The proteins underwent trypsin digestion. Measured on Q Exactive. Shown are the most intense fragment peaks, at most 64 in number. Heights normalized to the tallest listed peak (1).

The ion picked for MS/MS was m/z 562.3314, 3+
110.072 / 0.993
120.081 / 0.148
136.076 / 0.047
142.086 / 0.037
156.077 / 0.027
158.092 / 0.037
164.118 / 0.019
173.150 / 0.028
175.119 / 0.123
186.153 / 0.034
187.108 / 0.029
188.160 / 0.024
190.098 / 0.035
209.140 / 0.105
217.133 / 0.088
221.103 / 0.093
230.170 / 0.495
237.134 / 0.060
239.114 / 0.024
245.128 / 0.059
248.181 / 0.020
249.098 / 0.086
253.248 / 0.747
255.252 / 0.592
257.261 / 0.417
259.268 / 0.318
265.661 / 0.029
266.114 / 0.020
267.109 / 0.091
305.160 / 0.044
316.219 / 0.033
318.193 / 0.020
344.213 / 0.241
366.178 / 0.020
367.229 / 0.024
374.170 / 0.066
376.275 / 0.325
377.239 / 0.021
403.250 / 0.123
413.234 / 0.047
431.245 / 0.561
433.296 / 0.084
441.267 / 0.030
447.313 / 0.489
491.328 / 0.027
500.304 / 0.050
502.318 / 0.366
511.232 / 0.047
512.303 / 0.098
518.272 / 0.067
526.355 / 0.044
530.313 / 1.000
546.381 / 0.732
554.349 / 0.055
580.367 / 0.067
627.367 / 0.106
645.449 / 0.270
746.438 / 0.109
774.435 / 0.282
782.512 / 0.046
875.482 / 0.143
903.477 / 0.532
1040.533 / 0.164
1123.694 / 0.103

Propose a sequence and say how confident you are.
{"[+229.1629]-NSVPFEHVVAK[+229.1629]": "99%"}

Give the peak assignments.
ion	m/z
b3	530.313
immonium H	110.072
y3	546.381
b2	431.245
b6	903.477
intact tag	230.170
y2	447.313
a3	502.318
y1	376.275
b5	774.435
y4	645.449
b1	344.213
b7	1040.533
immonium F	120.081
a6	875.482
a2	403.250
a5	746.438
b4	627.367
internal-HV-CO	209.140
b3-H2O	512.303
internal-EH	267.109
internal-PF-CO	217.133
internal-EH-H2O	249.098
internal-PFE	374.170
internal-HV	237.134
internal-PF	245.128
b2-H2O	413.234
internal-PFEH	511.232
y5	782.512
a1	316.219
internal-SV	187.108
internal-EH-CO	239.114
internal-EHV	366.178